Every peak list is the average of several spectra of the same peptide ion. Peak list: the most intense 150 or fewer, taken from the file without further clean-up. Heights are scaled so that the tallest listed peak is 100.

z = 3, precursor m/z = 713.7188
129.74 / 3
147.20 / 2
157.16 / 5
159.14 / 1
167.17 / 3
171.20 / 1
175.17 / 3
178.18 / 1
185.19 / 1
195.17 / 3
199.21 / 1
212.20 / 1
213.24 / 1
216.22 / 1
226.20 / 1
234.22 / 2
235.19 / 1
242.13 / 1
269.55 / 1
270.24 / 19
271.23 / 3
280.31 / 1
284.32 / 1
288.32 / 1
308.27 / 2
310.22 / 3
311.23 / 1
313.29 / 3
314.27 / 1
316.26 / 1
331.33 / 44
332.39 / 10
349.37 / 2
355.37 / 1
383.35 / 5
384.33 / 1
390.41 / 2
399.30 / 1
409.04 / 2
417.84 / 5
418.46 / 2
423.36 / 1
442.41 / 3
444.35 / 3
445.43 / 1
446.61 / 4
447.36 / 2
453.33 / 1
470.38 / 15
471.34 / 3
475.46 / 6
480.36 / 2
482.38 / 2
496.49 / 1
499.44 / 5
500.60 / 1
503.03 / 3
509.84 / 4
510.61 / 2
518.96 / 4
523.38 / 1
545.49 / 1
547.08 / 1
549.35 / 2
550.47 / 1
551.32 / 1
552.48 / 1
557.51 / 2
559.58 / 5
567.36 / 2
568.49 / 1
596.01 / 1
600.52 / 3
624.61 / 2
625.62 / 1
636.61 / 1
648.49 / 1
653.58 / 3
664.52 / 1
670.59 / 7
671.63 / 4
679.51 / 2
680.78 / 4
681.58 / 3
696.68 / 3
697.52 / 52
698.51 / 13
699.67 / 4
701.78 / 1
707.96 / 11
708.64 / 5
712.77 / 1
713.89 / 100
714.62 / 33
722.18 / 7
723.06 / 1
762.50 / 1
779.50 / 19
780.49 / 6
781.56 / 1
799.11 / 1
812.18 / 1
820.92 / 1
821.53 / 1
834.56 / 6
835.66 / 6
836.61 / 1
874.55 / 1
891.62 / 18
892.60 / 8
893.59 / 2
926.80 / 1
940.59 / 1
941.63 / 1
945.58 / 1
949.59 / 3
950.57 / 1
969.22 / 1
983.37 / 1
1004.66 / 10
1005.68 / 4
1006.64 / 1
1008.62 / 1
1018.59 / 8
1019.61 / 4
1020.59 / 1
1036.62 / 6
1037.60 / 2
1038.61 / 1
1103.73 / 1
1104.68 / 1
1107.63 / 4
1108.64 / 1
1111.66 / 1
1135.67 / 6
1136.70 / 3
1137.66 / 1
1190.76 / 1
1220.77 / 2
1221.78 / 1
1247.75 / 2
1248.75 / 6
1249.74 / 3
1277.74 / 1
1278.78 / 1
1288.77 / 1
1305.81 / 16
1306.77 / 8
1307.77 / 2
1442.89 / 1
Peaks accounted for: 157.16 y_1-H2O, 175.17 y_1, 270.24 y_2-H2O, 417.84 y_7++, 470.38 b_6, 471.34 b_6 M+1, 475.46 b_11++, 482.38 y_4-NH3, 499.44 y_4, 500.60 y_4 M+1, 509.84 b_12-H2O++, 549.35 b_7-H2O, 550.47 b_7-H2O M+1, 559.58 b_13-H2O++, 567.36 b_7, 596.01 y_11++, 600.52 y_5, 624.61 y_12++, 653.58 b_15++, 679.51 y_6-H2O, 680.78 y_13++, 697.52 y_6, 698.51 y_6 M+1, 707.96 precursor-H2O+++, 722.18 b_16++, 762.50 b_9-NH3, 779.50 b_9, 780.49 b_9 M+1, 834.56 y_7, 891.62 y_8, 949.59 b_11, 950.57 b_11 M+1, 1004.66 y_9, 1005.68 y_9 M+1, 1018.59 b_12-H2O, 1036.62 b_12, 1037.60 b_12 M+1, 1103.73 y_10, 1104.68 y_10 M+1, 1135.67 b_13, 1136.70 b_13 M+1, 1190.76 y_11, 1247.75 y_12, 1248.75 b_14, 1249.74 b_14 M+1, 1305.81 b_15, 1306.77 b_15 M+1, 1442.89 b_16
Top hit: RGGAGAPPDLGSVLGHPTPNLR - firm
Theoretical neutral mass: 2138.1345 Da; Intensity explained: 46%; Bond coverage: 13 of 21; Residues the ladder does not order: R1-A6, P8-D9, P19-L21

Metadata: Sample source (organism): Zea mays. Spectra were acquired by HCD fragmentation. MS2 resolution: low (0.5 m/z tolerance).